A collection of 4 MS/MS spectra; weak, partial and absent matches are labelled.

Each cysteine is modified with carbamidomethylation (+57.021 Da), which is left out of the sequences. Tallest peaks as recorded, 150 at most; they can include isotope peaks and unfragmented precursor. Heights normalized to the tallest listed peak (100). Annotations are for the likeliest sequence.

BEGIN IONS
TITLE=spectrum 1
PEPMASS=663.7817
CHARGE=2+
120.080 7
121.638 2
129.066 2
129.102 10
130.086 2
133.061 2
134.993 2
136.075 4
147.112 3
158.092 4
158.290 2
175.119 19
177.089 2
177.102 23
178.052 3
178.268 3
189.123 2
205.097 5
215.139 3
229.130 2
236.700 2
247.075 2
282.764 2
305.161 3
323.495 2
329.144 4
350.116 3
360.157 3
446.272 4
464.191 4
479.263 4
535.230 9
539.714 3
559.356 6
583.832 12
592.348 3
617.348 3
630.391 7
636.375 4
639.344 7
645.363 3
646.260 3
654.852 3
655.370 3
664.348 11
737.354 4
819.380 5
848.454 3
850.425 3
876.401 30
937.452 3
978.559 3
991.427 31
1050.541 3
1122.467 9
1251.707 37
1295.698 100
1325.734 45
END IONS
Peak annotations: y1 +R at 175.119 | y3 +CE at 464.191 | y4 +A at 535.230 | y6 +K(+27.99)Q at 819.380 | y7 +G at 876.401 | y8 +D at 991.427 | y9 +M at 1122.467 | b2 +GF at 205.097 | y1-NH3 at 158.092 | b6-H2O at 646.260 | a2 at 177.102 | int. DGK(+27.99) at 329.144 | F immonium at 120.080
ID: GFMDGK(+27.99)QACER
Confidence in the match: 90%
Close rivals: none close
Chemical formula: C53H83N17O19S2 | Calculated mass: 1325.5493 Da | Precursor mass error: -0.3 ppm | Bond coverage: 7 of 10

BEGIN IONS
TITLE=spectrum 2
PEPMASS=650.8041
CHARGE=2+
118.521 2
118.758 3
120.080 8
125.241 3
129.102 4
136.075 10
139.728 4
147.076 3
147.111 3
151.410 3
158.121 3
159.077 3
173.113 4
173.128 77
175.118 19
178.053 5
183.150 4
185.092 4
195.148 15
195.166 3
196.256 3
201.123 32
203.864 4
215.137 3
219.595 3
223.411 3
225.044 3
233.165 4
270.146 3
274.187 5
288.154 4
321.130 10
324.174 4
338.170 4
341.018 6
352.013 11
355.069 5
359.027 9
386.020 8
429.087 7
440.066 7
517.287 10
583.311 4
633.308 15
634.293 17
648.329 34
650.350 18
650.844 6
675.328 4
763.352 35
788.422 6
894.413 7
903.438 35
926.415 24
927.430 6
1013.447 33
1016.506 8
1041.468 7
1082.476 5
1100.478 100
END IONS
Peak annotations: y1 +R at 175.118 | y2 +V at 274.187 | y4 +GW at 517.287 | y5 +M at 648.329 | y6 +D at 763.352 | y7 +Y at 926.415 | y8 +S at 1013.447 | y9 +S at 1100.478 | b2 +SL at 201.123 | b3 +S at 288.154 | y9-H2O at 1082.476 | b3-H2O at 270.146 | a2 at 173.128 | Y immonium at 136.075
ID: SLSSYDMGWVR
Confidence in the match: 99%
Close rivals: none close
Chemical formula: C57H85N15O18S | Calculated mass: 1299.5918 Da | Precursor mass error: +1.4 ppm | Bond coverage: 8 of 10 | Cleavage: one end was not made by the enzyme

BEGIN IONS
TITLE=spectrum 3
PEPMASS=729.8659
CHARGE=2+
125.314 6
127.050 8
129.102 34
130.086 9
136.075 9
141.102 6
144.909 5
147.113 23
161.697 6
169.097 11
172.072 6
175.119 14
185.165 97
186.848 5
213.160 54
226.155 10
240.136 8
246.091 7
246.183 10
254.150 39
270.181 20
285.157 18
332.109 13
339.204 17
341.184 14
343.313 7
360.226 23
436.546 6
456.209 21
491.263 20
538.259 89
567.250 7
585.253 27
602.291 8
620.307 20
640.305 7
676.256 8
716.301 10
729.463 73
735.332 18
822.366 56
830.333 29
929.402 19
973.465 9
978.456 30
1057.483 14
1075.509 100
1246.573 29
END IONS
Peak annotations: y1 +K at 147.113 | y2 +V at 246.183 | y3 +N at 360.226 | y4 +M at 491.263 | y5 +E at 620.307 | y6 +D at 735.332 | y7 +S at 822.366 | y8 +K(+27.99) at 978.456 | y9 +P at 1075.509 | y9(2+) at 538.259 | y11 +GN at 1246.573 | b2 +VL at 213.160 | b3 +G at 270.181 | y1-H2O at 129.102 | y1-NH3 at 130.086 | y5-H2O at 602.291 | a2 at 185.165 | int. GN at 172.072 | int. PK(+27.99)-CO at 226.155 | int. MN at 246.091 | int. PK(+27.99) at 254.150 | int. LGN at 285.157 | int. SDE at 332.109 | int. PK(+27.99)S at 341.184 | int. PK(+27.99)SD at 456.209 | int. PK(+27.99)SDE at 585.253
ID: VLGNPK(+27.99)SDEMNVK
Confidence in the match: 90%
Close rivals: none close
Chemical formula: C61H103N17O22S | Calculated mass: 1457.7184 Da | Precursor mass error: -0.8 ppm | Bond coverage: 11 of 12

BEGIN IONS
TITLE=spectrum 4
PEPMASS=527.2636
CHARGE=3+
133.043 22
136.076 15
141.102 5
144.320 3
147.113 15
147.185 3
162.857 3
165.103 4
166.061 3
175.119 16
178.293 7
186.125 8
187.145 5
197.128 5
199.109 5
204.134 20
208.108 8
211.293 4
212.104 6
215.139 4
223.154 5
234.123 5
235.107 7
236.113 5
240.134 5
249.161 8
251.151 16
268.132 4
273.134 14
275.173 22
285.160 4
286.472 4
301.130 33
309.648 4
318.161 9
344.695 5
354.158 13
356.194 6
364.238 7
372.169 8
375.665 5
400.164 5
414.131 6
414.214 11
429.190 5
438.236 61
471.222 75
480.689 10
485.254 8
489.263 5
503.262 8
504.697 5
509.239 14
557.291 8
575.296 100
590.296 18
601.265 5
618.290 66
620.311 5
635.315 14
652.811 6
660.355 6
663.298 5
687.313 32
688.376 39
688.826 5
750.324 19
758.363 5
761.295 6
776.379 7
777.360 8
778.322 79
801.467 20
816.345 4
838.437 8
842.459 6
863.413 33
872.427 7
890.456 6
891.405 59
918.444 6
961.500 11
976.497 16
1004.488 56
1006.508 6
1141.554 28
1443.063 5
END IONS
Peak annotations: y1 +K at 147.113 | y2 +G at 204.134 | y3 +A at 275.173 | y4 +Y at 438.236 | y5 +H at 575.296 | b9 at 1004.488 | b10 +H at 1141.554 | b11(2+) +Y at 652.811 | y2-H2O at 186.125 | b3-H2O at 268.132 | a9 at 976.497 | int. HYA at 372.169 | int. QHY at 429.190 | C(cam) immonium at 133.043 | Y immonium at 136.076
ID: GVELCFGIQHYAGK at M+1
Confidence in the match: 30%
Close rivals: something unlisted (prob. 70%)

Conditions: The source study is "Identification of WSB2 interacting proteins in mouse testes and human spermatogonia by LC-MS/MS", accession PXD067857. Species in the dataset: Homo sapiens and Mus musculus. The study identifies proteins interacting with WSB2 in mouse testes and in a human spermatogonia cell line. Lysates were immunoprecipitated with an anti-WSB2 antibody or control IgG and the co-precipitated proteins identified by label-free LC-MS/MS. The proteins underwent trypsin digestion. Data were collected on Orbitrap Fusion Lumos. Processing: isotope clusters collapsed and converted to charge 1; other peaks left as measured.